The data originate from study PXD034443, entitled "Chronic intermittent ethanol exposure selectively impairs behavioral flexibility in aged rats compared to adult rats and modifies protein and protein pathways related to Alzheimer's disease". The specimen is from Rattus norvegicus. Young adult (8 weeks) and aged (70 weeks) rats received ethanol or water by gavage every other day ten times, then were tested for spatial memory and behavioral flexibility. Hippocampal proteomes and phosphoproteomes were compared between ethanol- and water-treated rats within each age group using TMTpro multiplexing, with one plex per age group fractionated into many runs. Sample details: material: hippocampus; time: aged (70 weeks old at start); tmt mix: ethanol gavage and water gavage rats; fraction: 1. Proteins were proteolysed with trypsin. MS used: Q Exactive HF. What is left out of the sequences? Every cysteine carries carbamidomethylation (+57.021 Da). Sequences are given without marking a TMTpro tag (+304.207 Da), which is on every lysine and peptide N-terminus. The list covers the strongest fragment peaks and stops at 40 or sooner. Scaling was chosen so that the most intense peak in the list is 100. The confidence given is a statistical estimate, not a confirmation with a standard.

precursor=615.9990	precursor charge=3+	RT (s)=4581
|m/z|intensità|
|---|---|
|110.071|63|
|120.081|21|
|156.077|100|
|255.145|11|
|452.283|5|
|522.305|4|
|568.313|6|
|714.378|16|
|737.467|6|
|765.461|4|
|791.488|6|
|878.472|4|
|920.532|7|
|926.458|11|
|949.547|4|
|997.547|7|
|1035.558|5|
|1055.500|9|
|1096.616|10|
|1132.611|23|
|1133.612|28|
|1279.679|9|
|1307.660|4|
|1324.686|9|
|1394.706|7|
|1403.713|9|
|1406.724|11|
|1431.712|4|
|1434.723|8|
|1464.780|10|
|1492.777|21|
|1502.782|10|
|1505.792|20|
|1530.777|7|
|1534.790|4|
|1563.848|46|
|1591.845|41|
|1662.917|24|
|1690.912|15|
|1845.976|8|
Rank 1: FDFPDELRPAVVH
Conf.: 99%
Alternative assignments: -
Matched intensity: 81%; Precursor neutral mass: 1844.975 Da; Peptide ends: one end was not made by the enzyme; Order not shown by the fragments: L7-R8, P9-A10
What each peak is: y_1 156.077, H immonium 110.071, a_11 1563.848, b_11 1591.845, y_10 iso1 1133.612, a_12 1662.917, y_10 1132.611, b_10 1492.777, F immonium 120.081, b_3 714.378, b_12 1690.912, b_5 926.458, y_2 255.145, a_10 1464.780, b_8 1324.686, y_11 1279.679, b_6 1055.500, precursor 1845.976, y_8 920.532, y_12 1394.706, y_7 791.488, y_9 1035.558, b_1 452.283, b_8-NH3 1307.660, y_5 522.305